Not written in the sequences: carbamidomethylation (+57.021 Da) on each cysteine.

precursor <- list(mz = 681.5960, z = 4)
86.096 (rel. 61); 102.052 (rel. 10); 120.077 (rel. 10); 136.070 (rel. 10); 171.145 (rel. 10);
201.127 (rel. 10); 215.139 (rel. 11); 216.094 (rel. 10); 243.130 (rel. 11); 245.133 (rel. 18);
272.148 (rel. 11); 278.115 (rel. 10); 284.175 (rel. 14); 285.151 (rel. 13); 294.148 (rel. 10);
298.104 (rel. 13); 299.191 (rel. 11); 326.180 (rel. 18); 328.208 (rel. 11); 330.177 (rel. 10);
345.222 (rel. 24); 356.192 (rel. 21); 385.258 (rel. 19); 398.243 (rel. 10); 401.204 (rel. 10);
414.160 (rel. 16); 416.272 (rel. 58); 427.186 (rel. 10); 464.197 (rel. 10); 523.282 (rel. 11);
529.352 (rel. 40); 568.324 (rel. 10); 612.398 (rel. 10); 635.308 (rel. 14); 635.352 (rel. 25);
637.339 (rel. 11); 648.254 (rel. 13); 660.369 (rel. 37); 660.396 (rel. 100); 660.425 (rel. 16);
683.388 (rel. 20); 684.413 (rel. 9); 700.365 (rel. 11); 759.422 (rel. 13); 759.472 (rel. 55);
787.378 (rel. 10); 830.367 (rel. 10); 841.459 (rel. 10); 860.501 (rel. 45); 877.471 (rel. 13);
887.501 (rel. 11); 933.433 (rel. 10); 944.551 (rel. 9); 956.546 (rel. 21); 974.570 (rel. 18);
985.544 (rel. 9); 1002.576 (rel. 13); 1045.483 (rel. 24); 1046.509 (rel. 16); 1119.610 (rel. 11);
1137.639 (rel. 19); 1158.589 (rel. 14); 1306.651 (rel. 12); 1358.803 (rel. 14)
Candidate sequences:
1. VVAQSTNSEEIIEGEYNTVMLAIGR - 90%
Formula: C116H191N31O42S | Monoisotopic mass: 2722.3484 Da | Share of listed intensity explained: 31% | Bonds covered: 7 of 24 | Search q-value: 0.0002 | Protein match: Thioredoxin reductase 1, cytoplasmic (TXNRD1, Q16881) | Position in protein: 419-443 | Precursor neutral mass: 2722.355 Da | Residues the ladder does not order: V1-Q4, S5-N7, S8-E10, I11-N17, T18-V19, L21-A22, I23-R25
Interpreted peaks:
86.096	L/I immonium
345.222	y3
398.243	b4
529.352	y5
660.396	y6
700.365	b7
860.501	y8
956.546	y9-H2O
1045.483	b10
1119.610	y10-H2O
1306.651	y12-NH3

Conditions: The sample was sourced from Homo sapiens. Shotgun proteome profiling of a human induced pluripotent stem cell line using a long monolithic silica C18 column without prefractionation. Replicate injections were measured to build a protein database; no experimental comparison is designed. Sample details: material: induced pluripotent stem cells; strain: 32R1-P32. Digestion enzyme: trypsin. Data were collected on TripleTOF 5600.